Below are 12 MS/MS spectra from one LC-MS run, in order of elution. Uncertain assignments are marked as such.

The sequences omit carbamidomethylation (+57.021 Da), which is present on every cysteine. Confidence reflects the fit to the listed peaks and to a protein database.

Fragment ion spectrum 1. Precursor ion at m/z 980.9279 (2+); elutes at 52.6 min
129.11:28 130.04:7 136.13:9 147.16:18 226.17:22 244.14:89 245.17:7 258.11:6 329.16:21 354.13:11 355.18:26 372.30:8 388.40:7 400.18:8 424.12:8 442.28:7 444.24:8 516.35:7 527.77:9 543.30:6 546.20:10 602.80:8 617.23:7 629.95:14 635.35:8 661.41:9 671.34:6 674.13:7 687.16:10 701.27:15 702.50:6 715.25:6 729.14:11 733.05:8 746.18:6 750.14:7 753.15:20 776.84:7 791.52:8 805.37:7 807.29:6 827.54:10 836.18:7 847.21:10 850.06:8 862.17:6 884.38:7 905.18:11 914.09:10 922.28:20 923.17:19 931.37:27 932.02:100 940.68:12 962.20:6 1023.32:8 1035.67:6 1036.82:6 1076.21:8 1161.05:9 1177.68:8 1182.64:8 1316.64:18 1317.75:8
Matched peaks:
* 147.16 = y1 +K
* 244.14 = y2 +P
* 372.30 = y3 +Q
* 546.20 = y5 +SS
* 661.41 = y6 +D
* 847.21 = y8 +GE
* 329.16 = b3 +RGD
* 543.30 = b5 +IT
* 701.27 = b7 +SA
* 226.17 = y2-H2O
* 354.13 = y3-H2O
* 355.18 = y3-NH3
* 807.29 = y16-H2O++
* 424.12 = b4-H2O
* 1316.64 = b14-H3PO4
* 129.11 = a1 or y1-H2O
* 931.37 = p-H3PO4++
* 1317.75 = b14-H3PO4 M+1
Putative peptide: RGDITSAGS[+79.9663]TSGEDSSQPK at M+1 (leaning) or RGDITSAGSTS[+79.9663]GEDSSQPK at M+1 (doubtful) or RGDITSAGST[+79.9663]SGEDSSQPK at M+1 (doubtful)

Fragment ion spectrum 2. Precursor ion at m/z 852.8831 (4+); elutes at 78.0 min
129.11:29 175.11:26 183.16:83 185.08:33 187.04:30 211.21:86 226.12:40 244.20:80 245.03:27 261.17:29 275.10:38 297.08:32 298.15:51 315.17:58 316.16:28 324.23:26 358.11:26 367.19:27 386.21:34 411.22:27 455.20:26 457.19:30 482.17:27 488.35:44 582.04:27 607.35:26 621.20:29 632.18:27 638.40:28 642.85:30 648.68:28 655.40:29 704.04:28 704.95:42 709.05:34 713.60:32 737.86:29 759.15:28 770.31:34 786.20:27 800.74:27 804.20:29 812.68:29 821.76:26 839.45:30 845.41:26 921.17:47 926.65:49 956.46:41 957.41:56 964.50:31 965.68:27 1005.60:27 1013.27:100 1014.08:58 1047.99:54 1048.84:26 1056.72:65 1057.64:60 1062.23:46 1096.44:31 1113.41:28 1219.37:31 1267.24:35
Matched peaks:
* 261.17 = y2 +NK
* 488.35 = y4 +LN
* 956.46 = y8
* 655.40 = y11++ +SEH
* 704.04 = y12++ +P
* 1062.23 = y18++
* 1267.24 = y22++
* 845.41 = y22+++
* 386.21 = b4
* 457.19 = b5 +A
* 129.11 = y1-H2O
* 921.17 = y16-H3PO4++
* 964.50 = y17-H3PO4++
* 770.31 = b8-H2O
* 358.11 = y3-NH3 or a4
* 1013.27 = y17++ or y18-H3PO4++
* 1056.72 = y19-H3PO4++ or y29-H3PO4+++
Putative peptide: AADQADESSPLLSPSNS[+79.9663]NHPSEHPQQDLNNK at M+1 (leaning) or AADQADESSPLLSPSNSNHPS[+79.9663]EHPQQDLNNK at M+1 (doubtful) or AADQADESSPLLSPS[+79.9663]NSNHPSEHPQQDLNNK at M+1 (doubtful)

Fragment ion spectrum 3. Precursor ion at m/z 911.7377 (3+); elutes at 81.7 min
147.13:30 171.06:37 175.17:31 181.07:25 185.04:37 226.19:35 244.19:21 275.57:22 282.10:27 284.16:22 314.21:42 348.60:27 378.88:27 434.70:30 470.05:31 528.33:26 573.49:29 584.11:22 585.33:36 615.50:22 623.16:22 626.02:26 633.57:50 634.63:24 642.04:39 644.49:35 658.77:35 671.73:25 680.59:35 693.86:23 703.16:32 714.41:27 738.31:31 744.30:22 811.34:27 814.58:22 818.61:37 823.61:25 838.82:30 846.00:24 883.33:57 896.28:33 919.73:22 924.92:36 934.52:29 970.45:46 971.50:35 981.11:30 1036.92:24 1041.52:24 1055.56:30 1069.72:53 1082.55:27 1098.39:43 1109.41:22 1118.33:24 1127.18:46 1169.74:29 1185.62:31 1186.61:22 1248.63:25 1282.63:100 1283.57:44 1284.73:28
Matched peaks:
* 175.17 = y1 +R
* 470.05 = y4 +ASH
* 633.57 = y5 +Y
* 883.33 = y7 +SY
* 970.45 = y8 +S
* 1041.52 = y9 +A
* 1098.39 = y10 +G
* 1185.62 = y11 +S
* 1282.63 = y12 +P
* 934.52 = y18++
* 1118.33 = y22++
* 185.04 = b2 +LA
* 282.10 = b3 +P
* 585.33 = b6 +TN[+0.9840]S
* 818.61 = b17++
* 1069.72 = y22-H3PO4++
* 1109.41 = y22-H2O++
* 1127.18 = y23-H3PO4++
* 642.04 = y12++ or b7
* 634.63 = y5 M+1
* 971.50 = y8 M+1
* 1186.61 = y11 M+1
* 1283.57 = y12 M+1
Putative peptide: LAPTN[+0.9840]SGGS[+79.9663]GGKLDDPSGASSYYASHR (leaning) or LAPTNSGGS[+79.9663]GGKLDDPSGASSYYASHR at M+1 (doubtful) or LAPTNS[+79.9663]GGSGGKLDDPSGASSYYASHR at M+1 (doubtful)

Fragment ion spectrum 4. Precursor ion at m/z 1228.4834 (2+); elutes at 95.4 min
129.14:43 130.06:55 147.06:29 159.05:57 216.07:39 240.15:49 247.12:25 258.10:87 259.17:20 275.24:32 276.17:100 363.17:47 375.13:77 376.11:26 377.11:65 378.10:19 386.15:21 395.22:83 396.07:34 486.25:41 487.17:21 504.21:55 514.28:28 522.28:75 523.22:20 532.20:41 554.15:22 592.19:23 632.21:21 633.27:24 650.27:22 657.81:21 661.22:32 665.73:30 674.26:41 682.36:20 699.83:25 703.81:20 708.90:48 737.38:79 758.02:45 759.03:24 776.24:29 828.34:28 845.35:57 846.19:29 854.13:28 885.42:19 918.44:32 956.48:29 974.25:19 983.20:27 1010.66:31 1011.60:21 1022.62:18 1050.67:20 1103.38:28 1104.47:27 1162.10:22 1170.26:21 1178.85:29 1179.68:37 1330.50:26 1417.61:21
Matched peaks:
* 147.06 = y1 +K
* 276.17 = y2 +E
* 375.13 = y3 +V
* 522.28 = y4 +F
* 650.27 = y5 +Q
* 737.38 = y6 +S
* 1010.66 = y8 +SW
* 258.10 = b2 +EQ
* 395.22 = b3 +H
* 532.20 = b4 +H
* 661.22 = b5 +E
* 776.24 = b6 +D
* 1330.50 = b10
* 665.73 = b10++
* 129.14 = y1-H2O
* 1050.67 = y17-H3PO4++
* 240.15 = b2-H2O
* 377.11 = b3-H2O
* 514.28 = b4-H2O
* 845.35 = b7-H3PO4
* 974.25 = b8-H3PO4
* 1103.38 = b9-H3PO4
* 674.26 = b11-H3PO4++
* 918.44 = b15-H3PO4++
* 633.27 = a5 or y5-NH3
* 1178.85 = p-H3PO4++
* 159.05 = imm(W)
* 376.11 = y3 M+1
* 523.22 = y4 M+1
* 846.19 = b7-H3PO4 M+1
* 1011.60 = y8 M+1
Putative peptide: EQHHEDS[+79.9663]EEEDSWSQFVEK at M+1 (fairly confident)

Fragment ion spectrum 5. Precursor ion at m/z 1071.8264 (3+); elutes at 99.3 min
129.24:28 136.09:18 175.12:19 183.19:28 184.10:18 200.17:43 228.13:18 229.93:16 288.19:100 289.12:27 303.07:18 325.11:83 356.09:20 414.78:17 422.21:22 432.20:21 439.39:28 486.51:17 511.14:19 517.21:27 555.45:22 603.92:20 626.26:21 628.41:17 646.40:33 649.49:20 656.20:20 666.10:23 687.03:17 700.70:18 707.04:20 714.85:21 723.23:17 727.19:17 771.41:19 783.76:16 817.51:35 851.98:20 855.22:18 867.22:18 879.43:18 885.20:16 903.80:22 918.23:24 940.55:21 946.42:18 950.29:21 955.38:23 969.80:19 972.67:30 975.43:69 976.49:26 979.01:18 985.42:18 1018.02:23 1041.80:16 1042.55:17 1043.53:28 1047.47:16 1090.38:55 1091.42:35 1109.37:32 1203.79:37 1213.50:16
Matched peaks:
* 175.12 = y1 +R
* 288.19 = y2 +I
* 517.21 = y4 +ND
* 646.40 = y5 +E
* 817.51 = y7 +GN
* 918.23 = y8 +T
* 975.43 = y9 +G
* 1090.38 = y10 +D
* 1203.79 = y11 +L
* 228.13 = b2 +NL
* 325.11 = b3 +P
* 783.76 = b15++
* 1047.47 = b10-NH3
* 200.17 = a2
* 976.49 = y9 M+1
* 1091.42 = y10 M+1
Putative peptide: NLPLNNPDSVSNADDSNNQLDGTGNENDIR at M+1 (fairly confident)

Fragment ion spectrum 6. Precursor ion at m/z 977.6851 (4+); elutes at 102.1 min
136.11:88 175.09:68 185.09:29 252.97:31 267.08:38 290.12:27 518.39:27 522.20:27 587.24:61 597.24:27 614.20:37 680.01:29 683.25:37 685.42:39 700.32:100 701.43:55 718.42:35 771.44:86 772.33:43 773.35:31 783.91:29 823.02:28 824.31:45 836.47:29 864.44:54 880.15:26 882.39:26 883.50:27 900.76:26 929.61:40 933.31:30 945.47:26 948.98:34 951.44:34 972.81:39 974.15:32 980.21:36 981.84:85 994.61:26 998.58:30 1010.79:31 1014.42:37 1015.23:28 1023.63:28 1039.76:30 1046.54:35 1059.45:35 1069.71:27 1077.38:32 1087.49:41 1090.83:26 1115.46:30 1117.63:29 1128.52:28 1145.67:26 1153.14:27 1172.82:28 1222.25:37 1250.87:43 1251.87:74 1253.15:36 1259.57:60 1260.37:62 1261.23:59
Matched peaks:
* 175.09 = y1 +R
* 290.12 = y2 +D
* 518.39 = y4 +DI
* 685.42 = y5 +S[+79.9663]
* 998.58 = y8 +EAL
* 1069.71 = y27+++
* 614.20 = b5
* 864.44 = b7 +SY
* 951.44 = b8 +S
* 981.84 = b17++
* 1087.49 = b19++ +PD
* 1259.57 = b22++ +DND
* 587.24 = y5-H3PO4
* 700.32 = y6-H3PO4
* 771.44 = y7-H3PO4
* 1128.52 = y10-H3PO4
* 1115.46 = y19-H3PO4++
* 1172.82 = y20-H3PO4++
* 597.24 = b5-NH3
* 836.47 = a7
* 136.11 = imm(Y)
* 772.33 = y7-H3PO4 M+1
Putative peptide: VRDNESYSATNNNNLLRPDDNDYNNEALS[+79.9663]DIDR at M+1 (confident)

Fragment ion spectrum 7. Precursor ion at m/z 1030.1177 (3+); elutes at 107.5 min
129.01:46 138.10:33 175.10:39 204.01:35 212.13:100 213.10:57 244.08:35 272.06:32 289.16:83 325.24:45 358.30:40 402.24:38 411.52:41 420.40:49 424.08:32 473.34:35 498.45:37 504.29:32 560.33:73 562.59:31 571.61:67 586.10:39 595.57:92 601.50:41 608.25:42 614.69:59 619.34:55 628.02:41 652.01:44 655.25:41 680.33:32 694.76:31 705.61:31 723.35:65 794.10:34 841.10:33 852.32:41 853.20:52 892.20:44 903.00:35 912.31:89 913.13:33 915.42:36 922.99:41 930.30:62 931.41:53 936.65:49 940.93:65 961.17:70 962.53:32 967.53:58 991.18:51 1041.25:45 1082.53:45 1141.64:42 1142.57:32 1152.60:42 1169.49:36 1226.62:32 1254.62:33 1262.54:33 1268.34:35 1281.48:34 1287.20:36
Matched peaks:
* 175.10 = y1 +R
* 289.16 = y2 +N
* 402.24 = y3 +L
* 473.34 = y4 +A
* 560.33 = y5 +S
* 723.35 = y6 +Y
* 852.32 = y7 +E
* 967.53 = y8 +D
* 1082.53 = y9 +D
* 930.30 = b8
* 1254.62 = b11 +PNL
* 628.02 = b11++
Putative peptide: EENNKDEAPNLVIENES[+79.9663]DDEYSALNR at M+1 (fairly confident)

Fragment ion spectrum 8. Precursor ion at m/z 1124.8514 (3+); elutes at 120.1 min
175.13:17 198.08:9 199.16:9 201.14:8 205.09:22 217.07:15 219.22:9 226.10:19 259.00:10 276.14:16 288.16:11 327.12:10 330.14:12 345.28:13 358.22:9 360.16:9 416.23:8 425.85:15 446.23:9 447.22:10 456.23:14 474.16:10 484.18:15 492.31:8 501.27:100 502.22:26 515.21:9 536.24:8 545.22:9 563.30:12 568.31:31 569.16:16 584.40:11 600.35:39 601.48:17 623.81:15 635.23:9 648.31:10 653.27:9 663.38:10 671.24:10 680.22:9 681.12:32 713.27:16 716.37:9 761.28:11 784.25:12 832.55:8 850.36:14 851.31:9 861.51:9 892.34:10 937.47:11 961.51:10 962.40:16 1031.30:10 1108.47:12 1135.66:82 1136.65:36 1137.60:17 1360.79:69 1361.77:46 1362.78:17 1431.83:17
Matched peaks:
* 175.13 = y1 +R
* 501.27 = y4 +PTQ
* 600.35 = y5 +V
* 850.36 = y7 +HI
* 425.85 = y7++
* 1135.66 = y10 +PTS
* 568.31 = y10++
* 1360.79 = y12 +PQ
* 681.12 = y12++
* 1431.83 = y13 +A
* 716.37 = y13++
* 832.55 = y15++ +MT
* 205.09 = b2 +FG
* 276.14 = b3 +A
* 492.31 = b5 +SE
* 563.30 = b6 +A
* 474.16 = b5-H2O
* 545.22 = b6-H2O
* 502.22 = y4 M+1
* 601.48 = y5 M+1
* 851.31 = y7 M+1
* 1136.65 = y10 M+1
Putative peptide: FGASEASS[+79.9663]PYGQSMLDMTAPQPTSHIVPTQR at M+1 (tentative) or FGASEASSPY[+79.9663]GQSMLDMTAPQPTSHIVPTQR at M+1 (doubtful) or FGASEASSPYGQS[+79.9663]MLDMTAPQPTSHIVPTQR at M+1 (doubtful) or FGASEASSPYGQSMLDMT[+79.9663]APQPTSHIVPTQR at M+1 (doubtful)

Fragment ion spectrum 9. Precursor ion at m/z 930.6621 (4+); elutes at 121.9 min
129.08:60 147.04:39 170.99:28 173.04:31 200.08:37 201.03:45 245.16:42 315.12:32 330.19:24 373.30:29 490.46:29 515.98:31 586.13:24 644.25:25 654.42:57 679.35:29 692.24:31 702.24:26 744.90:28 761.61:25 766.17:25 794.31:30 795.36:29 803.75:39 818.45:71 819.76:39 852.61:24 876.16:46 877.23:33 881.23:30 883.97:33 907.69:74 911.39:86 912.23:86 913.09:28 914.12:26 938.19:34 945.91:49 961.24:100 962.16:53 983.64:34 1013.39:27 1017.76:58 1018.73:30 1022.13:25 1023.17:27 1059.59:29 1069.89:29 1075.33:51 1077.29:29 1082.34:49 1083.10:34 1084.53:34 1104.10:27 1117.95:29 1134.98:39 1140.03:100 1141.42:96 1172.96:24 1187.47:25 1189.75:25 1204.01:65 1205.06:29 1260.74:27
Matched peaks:
* 490.46 = y4
* 692.24 = y6 +TT
* 654.42 = y11++
* 818.45 = y14++ +VND
* 911.39 = y16++ +AD
* 961.24 = y17++ +V
* 1017.76 = y18++ +I
* 1082.34 = y19++ +E
* 1204.01 = y21++ +KD
* 1117.95 = y29+++
* 201.03 = b2 +AE
* 1077.29 = b28+++
* 794.31 = b14-H3PO4++
* 173.04 = a2
* 1140.03 = y20++ or b20-H2O++
Putative peptide: AES[+79.9663]ECDLDAEIKDEIVADVNDRENSETTEVSR at M+1 (fairly confident)

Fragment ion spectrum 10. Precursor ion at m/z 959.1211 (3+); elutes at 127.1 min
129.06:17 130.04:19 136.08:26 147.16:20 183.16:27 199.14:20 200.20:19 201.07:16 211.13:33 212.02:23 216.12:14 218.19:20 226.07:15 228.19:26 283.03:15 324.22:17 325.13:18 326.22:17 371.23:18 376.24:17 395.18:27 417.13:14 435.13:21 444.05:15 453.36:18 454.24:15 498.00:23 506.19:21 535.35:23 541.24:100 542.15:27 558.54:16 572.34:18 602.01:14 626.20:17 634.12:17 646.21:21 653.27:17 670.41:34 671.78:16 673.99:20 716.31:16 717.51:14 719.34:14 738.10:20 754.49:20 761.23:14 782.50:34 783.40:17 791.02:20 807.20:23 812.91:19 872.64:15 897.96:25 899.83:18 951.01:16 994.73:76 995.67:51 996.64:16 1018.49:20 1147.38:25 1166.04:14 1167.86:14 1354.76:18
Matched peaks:
* 147.16 = y1 +K
* 218.19 = y2 +A
* 541.24 = y5 +PLI
* 670.41 = y6 +E
* 498.00 = y9++ +PNL
* 228.19 = b2 +VQ
* 395.18 = b3 +S[+79.9663]
* 791.02 = b14++
* 211.13 = b2-NH3
* 506.19 = b4-NH3
* 994.73 = y19++ or y9
* 1167.86 = b21++ or y22-H2O++
* 136.08 = imm(Y)
* 542.15 = y5 M+1
Putative peptide: VQS[+79.9663]QSNYGIYSSDAQGDPNLEPLIAK at M+1 (doubtful) or VQSQS[+79.9663]NYGIYSSDAQGDPNLEPLIAK at M+1 (doubtful) or VQSQSNYGIYS[+79.9663]SDAQGDPNLEPLIAK at M+1 (doubtful) or VQSQSNYGIYSS[+79.9663]DAQGDPNLEPLIAK at M+1 (doubtful)

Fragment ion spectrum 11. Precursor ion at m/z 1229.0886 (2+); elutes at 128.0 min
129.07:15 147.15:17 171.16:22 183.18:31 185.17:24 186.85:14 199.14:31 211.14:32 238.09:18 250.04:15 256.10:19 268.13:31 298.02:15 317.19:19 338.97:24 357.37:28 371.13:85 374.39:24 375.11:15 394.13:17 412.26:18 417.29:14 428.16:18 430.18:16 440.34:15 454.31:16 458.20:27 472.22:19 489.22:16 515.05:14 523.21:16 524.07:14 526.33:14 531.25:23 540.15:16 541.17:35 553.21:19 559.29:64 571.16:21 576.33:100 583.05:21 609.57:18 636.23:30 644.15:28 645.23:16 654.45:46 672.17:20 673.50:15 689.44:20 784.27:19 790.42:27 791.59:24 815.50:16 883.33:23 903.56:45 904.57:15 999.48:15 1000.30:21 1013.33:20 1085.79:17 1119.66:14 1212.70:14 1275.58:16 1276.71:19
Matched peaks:
* 147.15 = y1 +K
* 374.39 = y3 +NI
* 489.22 = y4 +D
* 576.33 = y5 +S
* 689.44 = y6 +I
* 790.42 = y7 +T
* 903.56 = y8 +L
* 1119.66 = y10 +TD
* 199.14 = b2 +TP
* 357.37 = b4 +SA
* 472.22 = b5 +D
* 559.29 = b6 +S
* 129.07 = y1-H2O
* 268.13 = b3-H2O
* 454.31 = b5-H2O
* 541.17 = b6-H2O
* 654.45 = b7-H2O
* 171.16 = a2
* 531.25 = a6
* 904.57 = y8 M+1
Putative peptide: TPSADSLPLSNSS[+79.9663]TDLTISDNIK at M+1 (tentative) or TPSADSLPLSNS[+79.9663]STDLTISDNIK at M+1 (doubtful) or TPSADSLPLS[+79.9663]NSSTDLTISDNIK at M+1 (doubtful)

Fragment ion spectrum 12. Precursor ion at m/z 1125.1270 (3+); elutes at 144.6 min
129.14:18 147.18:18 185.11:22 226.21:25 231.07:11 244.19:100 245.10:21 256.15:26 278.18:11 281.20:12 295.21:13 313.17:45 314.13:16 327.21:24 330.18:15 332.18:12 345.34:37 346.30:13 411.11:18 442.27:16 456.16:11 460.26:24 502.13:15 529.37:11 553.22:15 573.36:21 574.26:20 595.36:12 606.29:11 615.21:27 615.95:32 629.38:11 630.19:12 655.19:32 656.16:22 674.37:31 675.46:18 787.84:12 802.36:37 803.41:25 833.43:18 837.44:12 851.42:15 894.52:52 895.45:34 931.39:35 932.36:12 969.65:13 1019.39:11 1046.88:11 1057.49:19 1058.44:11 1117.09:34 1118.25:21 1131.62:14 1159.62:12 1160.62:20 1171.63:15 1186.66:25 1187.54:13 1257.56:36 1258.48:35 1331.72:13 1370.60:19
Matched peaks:
* 147.18 = y1 +K
* 345.34 = y3 +TP
* 460.26 = y4 +D
* 573.36 = y5 +L
* 674.37 = y6 +T
* 837.44 = y7 +Y
* 894.52 = y8 +G
* 1057.49 = y9 +Y
* 529.37 = y9++
* 1171.63 = y10 +N
* 1331.72 = y11 +C
* 411.11 = b3 +RSS[+79.9663]
* 655.19 = b5 +PF
* 802.36 = b6 +F
* 931.39 = b7 +E
* 327.21 = y3-H2O
* 442.27 = y4-H2O
* 313.17 = b3-H3PO4
* 833.43 = b7-H3PO4
* 1019.39 = b9-H3PO4
* 1257.56 = b11-H3PO4
* 629.38 = b11-H3PO4++
* 1370.60 = b12-H3PO4
* 129.14 = a1 or y1-H2O
* 226.21 = y2-H2O or b2-H2O
* 244.19 = y2 or b2
* 895.45 = y8 M+1
* 932.36 = b7 M+1
* 1058.44 = y9 M+1
* 1258.48 = b11-H3PO4 M+1
Putative peptide: RSS[+79.9663]PFFEGES[+79.9663]AILDDDDCNYGYTLDTPK at M+1 (fairly confident) or RS[+79.9663]SPFFEGES[+79.9663]AILDDDDCNYGYTLDTPK at M+1 (doubtful)

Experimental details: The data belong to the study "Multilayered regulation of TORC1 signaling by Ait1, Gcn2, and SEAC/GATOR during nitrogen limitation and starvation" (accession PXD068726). Organism of origin: Saccharomyces cerevisiae. The study examines how the TORC1 regulators Ait1, Gcn2 and SEAC/GATOR tune TORC1 signalling in budding yeast as cells shift from glutamine to proline medium and then to complete nitrogen starvation. Phosphoproteomics, with total protein measured from the enrichment flow-through, is compared across mutant strains and nitrogen conditions. Digestion: trypsin. Spectra from Orbitrap Fusion Lumos. Low-resolution MS/MS; allow 0.5 m/z on fragment masses.